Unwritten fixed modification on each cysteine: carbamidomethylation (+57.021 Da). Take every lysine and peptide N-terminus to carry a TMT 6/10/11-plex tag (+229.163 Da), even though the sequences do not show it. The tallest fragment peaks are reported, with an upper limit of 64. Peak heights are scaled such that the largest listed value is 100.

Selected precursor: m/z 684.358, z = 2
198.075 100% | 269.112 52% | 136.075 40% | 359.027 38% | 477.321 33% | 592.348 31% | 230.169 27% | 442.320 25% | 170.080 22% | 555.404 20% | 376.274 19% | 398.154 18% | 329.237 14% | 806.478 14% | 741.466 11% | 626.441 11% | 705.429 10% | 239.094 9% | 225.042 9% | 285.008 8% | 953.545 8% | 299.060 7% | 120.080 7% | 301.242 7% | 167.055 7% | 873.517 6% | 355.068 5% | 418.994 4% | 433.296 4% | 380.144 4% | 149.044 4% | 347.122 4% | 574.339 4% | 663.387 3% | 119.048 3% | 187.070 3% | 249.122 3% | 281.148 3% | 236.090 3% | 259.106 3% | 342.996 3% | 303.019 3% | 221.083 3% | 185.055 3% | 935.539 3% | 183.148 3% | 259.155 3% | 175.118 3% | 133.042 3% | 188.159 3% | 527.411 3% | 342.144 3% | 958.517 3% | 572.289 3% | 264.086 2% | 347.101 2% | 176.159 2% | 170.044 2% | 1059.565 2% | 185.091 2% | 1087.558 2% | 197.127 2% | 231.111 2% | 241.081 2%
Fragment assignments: 281.15 [y2]; 329.24 [b1]; 442.32 [b2]; 555.40 [b3]; 626.44 [b4]; 741.47 [b5]; 958.52 [b7]; 1087.56 [b8]; 301.24 [a1]; 527.41 [a3]; 1059.57 [a8]; 347.10 [int ADC]; 133.04 [imm(C(cam))]; 136.08 [imm(Y)]; 230.17 [cleaved tag]
Possible identities:
#1 VIIADCGEYV (very strong, 99%)
PTMs: only the fixed ones; Share of listed intensity explained: 26%; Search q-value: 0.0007; Protein: Peptidyl-prolyl cis-trans isomerase E (PPIE, Q9UNP9); Position in protein: 292-301; Precursor neutral mass: 1366.701 Da; Residues whose order the peaks leave open: C6-G7, Y9-V10

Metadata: Organism: Homo sapiens. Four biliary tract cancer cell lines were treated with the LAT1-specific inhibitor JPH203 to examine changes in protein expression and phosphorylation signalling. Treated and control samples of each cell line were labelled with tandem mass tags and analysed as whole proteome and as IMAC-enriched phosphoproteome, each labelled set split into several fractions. Experimental condition: strain: KKU-213; material: biliary tract cancer cells; extract: whole proteome. Digestion of the proteins employed trypsin. Tandem mass spectra were obtained on Q Exactive.